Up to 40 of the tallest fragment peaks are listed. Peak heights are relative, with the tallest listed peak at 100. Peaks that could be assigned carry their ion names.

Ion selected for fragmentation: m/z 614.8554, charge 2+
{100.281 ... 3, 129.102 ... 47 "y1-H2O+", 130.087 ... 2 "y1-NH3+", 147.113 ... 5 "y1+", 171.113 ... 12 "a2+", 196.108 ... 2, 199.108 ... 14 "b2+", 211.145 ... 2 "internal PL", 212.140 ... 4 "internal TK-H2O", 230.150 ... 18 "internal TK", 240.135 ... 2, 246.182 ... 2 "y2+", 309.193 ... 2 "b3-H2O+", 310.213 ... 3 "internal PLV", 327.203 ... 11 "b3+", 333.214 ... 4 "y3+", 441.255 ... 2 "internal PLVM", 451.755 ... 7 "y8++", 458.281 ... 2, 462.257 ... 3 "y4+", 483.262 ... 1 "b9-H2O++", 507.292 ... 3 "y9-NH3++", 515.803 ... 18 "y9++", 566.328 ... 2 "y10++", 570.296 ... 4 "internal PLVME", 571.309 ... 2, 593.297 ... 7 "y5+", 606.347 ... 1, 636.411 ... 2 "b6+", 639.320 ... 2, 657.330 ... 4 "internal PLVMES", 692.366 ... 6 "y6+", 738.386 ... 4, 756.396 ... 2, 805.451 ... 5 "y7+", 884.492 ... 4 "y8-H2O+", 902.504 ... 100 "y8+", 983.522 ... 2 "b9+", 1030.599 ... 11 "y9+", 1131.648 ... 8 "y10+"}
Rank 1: PTKPLVMESVK
Conf.: very strong
Modifications: none
Formula: C55H97N13O16S
Calculated monoisotopic mass: 1227.6897 Da
Share of listed intensity explained: 94%
Bonds covered: 10 of 10
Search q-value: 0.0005
Protein: Elongation factor 1-alpha (tuf, Q6LXI1)
Location: 388-398
Organism: Methanococcus maripaludis
Residues the ladder does not order: none

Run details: Organisms in this study: Nitratidesulfovibrio vulgaris str. Hildenborough and Methanococcus maripaludis S2. Recorded for this sample: treatment: monoculture; material: whole cells; medium: CCMA medium, anaerobic, 37 °C; time: stationary phase. The proteins were cleaved with trypsin. Instrument used: Orbitrap Exploris 480. Fragmentation used: HCD.